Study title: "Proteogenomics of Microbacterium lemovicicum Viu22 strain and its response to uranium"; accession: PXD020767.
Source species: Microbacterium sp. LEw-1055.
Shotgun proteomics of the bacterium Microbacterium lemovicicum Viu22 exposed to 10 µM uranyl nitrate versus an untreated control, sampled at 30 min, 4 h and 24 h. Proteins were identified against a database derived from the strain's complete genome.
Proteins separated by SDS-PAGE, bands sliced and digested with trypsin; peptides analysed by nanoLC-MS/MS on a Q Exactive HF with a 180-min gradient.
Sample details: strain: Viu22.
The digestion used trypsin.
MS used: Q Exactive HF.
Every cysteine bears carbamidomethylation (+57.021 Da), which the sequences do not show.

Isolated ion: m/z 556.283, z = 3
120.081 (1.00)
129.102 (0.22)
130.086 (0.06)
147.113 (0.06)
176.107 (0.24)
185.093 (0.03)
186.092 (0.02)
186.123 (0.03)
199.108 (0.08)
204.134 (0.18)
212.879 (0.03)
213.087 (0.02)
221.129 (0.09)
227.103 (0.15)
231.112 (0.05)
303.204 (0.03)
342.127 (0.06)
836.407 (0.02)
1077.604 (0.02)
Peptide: FTDPEIKEAFDAVGK [probable]
Modifications: none; Elemental formula: C76H115N17O25; Bond coverage: 5 of 14; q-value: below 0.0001; Observed mass: 1665.827 Da; Residues the ladder does not order: F1-E5, I6-K7, E8-A12
Explained peaks:
120.081  imm. F
129.102  y1-H2O+
130.086  y1-NH3+
147.113  y1+
185.093  int(DP-CO)
186.123  y2-H2O+
199.108  int(PE-CO)
204.134  y2+
213.087  int(DP)
221.129  a2+
227.103  int(PE)
231.112  b2-H2O+
303.204  y3+
342.127  int(DPE)
836.407  y8+
1077.604  y10+